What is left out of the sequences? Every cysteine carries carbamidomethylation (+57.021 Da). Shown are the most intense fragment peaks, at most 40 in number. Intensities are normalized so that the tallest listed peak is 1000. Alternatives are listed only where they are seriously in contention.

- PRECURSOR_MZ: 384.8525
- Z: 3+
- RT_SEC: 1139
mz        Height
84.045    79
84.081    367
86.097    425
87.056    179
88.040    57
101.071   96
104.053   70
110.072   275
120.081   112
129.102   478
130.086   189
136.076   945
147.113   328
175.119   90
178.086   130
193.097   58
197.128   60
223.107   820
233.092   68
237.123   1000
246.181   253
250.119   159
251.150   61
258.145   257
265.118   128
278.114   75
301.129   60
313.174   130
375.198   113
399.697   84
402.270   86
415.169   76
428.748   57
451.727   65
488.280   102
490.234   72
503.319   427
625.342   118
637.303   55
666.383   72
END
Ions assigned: 147.113 y1 +K | 375.198 y3 +NN | 488.280 y4 +I | 625.342 y5 +H | 313.174 y5^2+ | 451.727 y7^2+ +NY | 129.102 y1-18 | 130.086 y1-17 | 233.092 b2-18 | 223.107 a2 | 250.119 int YN-28 | 251.150 int HI | 278.114 int YN | 301.129 int YH | 415.169 int NYH | 84.081 imm(K-17) | 86.097 imm(L/I) | 87.056 imm(N) | 110.072 imm(H) | 136.076 imm(Y)
Sequences that fit: {"SYNYHINNK": "99%"}
Calculated monoisotopic mass: 1151.5360 Da
Precursor mass error: -0.3 ppm
Bond coverage: 5 of 8
Residues the ladder does not order: S1-Y2, N3-Y4

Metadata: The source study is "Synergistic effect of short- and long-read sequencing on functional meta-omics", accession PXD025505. The sample: organism: human gut metagenome; material: feces; clinical group: healthy; extract: protein fraction from sequential DNA/RNA/protein extraction, in-gel tryptic digest. The digestion used trypsin. Analysis was carried out on Q Exactive HF.